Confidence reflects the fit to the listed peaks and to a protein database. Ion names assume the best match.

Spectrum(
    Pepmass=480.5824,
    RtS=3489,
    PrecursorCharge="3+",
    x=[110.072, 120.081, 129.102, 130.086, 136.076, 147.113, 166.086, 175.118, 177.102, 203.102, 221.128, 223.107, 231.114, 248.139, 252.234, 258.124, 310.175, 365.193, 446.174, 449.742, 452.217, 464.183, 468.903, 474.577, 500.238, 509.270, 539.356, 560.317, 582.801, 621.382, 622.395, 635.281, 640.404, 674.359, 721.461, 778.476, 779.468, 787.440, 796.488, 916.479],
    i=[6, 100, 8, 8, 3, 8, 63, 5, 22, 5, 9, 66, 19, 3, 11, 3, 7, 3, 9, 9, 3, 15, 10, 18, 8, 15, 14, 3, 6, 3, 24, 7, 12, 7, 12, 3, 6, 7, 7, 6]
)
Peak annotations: imm H 110.072, imm F 120.081, y1-H2O+ 129.102, y1-NH3+ 130.086, imm Y 136.076, y1+ 147.113, a2+ 248.139, b2-H2O+ 258.124, y2+ 310.175, internal LNH 365.193, y7-H2O++ 449.742, p-H2O+++ 474.577, b8-H2O++ 500.238, y8++ 509.270, y4+ 560.317, y9++ 582.801, b5-H2O+ 635.281, y5+ 674.359, y6+ 787.440, y7+ 916.479
Likeliest peptide: QFFTELNHLYK
Chance of being right: 99%
Modified residues: none; Calculated monoisotopic mass: 1438.7245 Da; Error: +0.6 ppm; Share of listed intensity explained: 42%; Cleavages seen: 8 of 10; Source protein: 1,4-alpha-glucan branching enzyme GlgB (glgB, P52981); Species: Synechocystis sp.; Order taken from the database: Q1-F2, H8-L9

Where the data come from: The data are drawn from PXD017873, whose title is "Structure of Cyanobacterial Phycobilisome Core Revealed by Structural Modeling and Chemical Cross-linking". The sample was taken from Synechocystis sp. PCC 6803 substr. GT-S. Recorded for this sample: treatment: BS3 chemical cross-linking. The digesting enzyme was trypsin. Measured on Q Exactive HF.